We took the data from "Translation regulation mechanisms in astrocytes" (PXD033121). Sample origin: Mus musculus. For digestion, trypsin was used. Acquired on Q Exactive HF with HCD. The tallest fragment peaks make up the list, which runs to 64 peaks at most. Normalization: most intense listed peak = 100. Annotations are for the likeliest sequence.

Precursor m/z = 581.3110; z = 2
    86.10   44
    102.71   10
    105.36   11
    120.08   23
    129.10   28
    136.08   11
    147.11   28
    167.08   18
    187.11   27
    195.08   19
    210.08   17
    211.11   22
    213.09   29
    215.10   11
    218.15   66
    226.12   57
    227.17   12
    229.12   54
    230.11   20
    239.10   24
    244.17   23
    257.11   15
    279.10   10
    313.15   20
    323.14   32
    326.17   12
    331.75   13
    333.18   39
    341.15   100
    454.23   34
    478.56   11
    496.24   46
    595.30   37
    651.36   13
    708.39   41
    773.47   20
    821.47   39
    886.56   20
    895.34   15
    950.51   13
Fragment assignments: y1 +K 147.11, y2 +A 218.15, y3 +D 333.18, y4 +Y 496.24, y5 +V 595.30, y6 +L 708.39, y7 +L 821.47, b2 +(+27.99)-SP 213.09, b3 +Q 341.15, b4 +L 454.23, y1-H2O 129.10, b2-H2O 195.08, b3-H2O 323.14, a3 313.15, int PQ 226.12, int LL 227.17, int YD 279.10, L/I immonium 86.10, Y immonium 136.08
Proposed sequence: (+27.99)-SPQLLVYDAK, 85%
Modified residues: formylation on the N-terminus
Explained intensity: 64%
Organism: Mus musculus